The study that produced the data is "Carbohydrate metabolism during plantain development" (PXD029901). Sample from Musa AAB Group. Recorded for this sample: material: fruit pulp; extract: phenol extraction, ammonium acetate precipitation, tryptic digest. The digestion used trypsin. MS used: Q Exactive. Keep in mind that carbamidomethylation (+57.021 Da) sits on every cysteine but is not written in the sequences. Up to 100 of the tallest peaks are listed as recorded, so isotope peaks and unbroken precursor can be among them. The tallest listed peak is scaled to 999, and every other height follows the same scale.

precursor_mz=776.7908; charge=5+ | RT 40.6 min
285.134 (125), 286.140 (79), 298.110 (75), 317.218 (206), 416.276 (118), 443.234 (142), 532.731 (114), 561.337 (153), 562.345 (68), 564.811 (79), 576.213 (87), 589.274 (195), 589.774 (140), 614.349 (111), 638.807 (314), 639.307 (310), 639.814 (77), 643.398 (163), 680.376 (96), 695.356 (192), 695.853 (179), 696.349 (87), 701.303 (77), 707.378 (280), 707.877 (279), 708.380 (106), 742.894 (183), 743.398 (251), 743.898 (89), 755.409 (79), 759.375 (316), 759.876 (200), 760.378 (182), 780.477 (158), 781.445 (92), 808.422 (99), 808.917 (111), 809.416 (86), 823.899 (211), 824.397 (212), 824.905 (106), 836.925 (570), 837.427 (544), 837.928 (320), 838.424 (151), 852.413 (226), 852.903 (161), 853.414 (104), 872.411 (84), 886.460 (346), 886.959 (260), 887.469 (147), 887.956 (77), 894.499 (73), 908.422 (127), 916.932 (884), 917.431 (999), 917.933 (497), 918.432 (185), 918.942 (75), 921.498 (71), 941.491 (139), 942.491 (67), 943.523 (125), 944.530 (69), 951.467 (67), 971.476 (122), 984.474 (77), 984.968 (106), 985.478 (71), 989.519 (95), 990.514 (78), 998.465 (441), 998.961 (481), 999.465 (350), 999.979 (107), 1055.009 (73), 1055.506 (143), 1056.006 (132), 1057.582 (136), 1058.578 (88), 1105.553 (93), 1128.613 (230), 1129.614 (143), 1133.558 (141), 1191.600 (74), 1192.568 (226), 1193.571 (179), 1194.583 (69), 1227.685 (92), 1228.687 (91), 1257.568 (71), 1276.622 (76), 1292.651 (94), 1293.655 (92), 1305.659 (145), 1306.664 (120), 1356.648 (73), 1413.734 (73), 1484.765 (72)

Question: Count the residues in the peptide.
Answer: 38 residues.

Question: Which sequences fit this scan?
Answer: {"HFGGSGGTPHEIVLQEGEYLVGMAGEVANYHGAVVLGK": "99%"}

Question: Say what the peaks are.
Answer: b2 (285.134) | internal-GEV (286.140) | y3 (317.218) | b11++ (532.731) | y11++ (564.811) | b12++ (589.274) | b12++ 13C (589.774) | y12++ (614.349) | b13++ (638.807) | b13++ 13C (639.307) | b13++ 13C2 (639.814) | b14++ (695.356) | b14++ 13C (695.853) | b14++ 13C2 (696.349) | b8 (701.303) | y14++ (707.378) | y14++ 13C (707.877) | y14++ 13C2 (708.380) | y15++ (742.894) | y15++ 13C (743.398) | y15++ 13C2 (743.898) | b15++ (759.375) | b15++ 13C (759.876) | b15++ 13C2 (760.378) | y8 (780.477) | y16++ (808.422) | y16++ 13C (808.917) | y16++ 13C2 (809.416) | b16++ (823.899) | b16++ 13C (824.397) | b16++ 13C2 (824.905) | y17++ (836.925) | y17++ 13C (837.427) | y17++ 13C2 (837.928) | y17++ 13C3 (838.424) | b17++ (852.413) | y18++ (886.460) | y18++ 13C (886.959) | b18-NH3++ (908.422) | b18++ (916.932) | b18++ 13C (917.431) | b18++ 13C2 (917.933) | b18++ 13C3 (918.432) | y9 (943.523) | y9 13C (944.530) | b19++ (998.465) | b19++ 13C (998.961) | b19++ 13C2 (999.465) | b20++ (1055.009) | b20++ 13C (1055.506) | b20++ 13C2 (1056.006) | y10 (1057.582) | y10 13C (1058.578) | y11 (1128.613) | y11 13C (1129.614) | y12 (1227.685) | y12 13C (1228.687) | b13 (1276.622) | y14 (1413.734) | y15 (1484.765)

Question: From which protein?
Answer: (wild Malaysian banana) hypothetical protein (GSMUA_228920.1, A0A804KI35, Musa acuminata), residues 54 to 91.